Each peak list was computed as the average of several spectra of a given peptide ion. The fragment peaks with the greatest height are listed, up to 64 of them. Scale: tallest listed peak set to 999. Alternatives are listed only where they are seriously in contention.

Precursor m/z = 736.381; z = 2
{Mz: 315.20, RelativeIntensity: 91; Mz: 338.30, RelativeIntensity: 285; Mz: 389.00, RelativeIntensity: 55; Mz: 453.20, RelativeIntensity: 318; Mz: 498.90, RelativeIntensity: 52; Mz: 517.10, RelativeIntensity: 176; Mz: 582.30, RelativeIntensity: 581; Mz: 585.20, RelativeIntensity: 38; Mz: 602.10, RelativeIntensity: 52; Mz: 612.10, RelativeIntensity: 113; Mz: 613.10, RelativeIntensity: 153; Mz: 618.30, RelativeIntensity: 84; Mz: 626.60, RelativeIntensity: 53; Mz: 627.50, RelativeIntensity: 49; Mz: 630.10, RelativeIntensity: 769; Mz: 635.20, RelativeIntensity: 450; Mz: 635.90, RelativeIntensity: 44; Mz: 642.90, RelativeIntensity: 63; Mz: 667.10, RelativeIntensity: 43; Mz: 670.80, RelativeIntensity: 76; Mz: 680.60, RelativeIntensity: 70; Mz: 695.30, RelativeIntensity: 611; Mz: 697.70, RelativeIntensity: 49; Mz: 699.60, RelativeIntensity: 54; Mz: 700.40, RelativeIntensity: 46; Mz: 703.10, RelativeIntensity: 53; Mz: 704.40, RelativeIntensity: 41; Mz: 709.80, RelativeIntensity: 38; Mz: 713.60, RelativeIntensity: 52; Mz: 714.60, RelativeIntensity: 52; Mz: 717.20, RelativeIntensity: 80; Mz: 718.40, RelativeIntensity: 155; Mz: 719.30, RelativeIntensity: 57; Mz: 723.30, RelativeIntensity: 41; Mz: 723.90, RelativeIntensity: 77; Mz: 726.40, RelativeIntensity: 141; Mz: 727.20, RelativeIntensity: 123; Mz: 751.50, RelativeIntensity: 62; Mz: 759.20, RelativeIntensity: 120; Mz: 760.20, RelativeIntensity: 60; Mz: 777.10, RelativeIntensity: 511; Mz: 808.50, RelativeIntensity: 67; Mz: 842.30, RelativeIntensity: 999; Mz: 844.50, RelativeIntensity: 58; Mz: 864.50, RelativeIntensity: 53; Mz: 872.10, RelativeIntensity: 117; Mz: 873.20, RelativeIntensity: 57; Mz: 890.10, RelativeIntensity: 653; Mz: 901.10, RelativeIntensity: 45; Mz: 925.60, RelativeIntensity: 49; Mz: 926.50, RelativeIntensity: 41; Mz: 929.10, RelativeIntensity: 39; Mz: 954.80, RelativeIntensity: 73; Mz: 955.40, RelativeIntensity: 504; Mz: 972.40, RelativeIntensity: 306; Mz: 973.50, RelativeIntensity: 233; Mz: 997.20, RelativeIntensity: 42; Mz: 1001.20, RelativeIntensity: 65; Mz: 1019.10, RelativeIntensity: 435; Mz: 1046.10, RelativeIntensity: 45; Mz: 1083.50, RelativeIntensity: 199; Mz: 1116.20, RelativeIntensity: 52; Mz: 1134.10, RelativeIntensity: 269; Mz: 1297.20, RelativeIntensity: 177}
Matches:
1. WMALGAFLPFYR [almost certain, 98%]
Modified residues: none; Share of listed intensity explained: 49%; Residues whose order the peaks leave open: W1-A3, L4-A6, P9-F10, Y11-R12
Identified fragments: y(6) at 842.30, b(6) at 630.10, b(8) at 890.10, y(5) at 695.30, y(4) at 582.30, b(7) at 777.10, y(2) at 338.30, y(9) at 1083.50, b(7)-18 at 759.20, b(8)-18 at 872.10, b(6)-18 at 612.10, b(7)-18 isotope at 760.20, b(8)-18 isotope at 873.20, b(3) at 389.00, a(6) at 602.10

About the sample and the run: Sample from Schizosaccharomyces pombe. Ion dissociation was performed by CID. The fragment scans are low resolution (about ±0.5 m/z).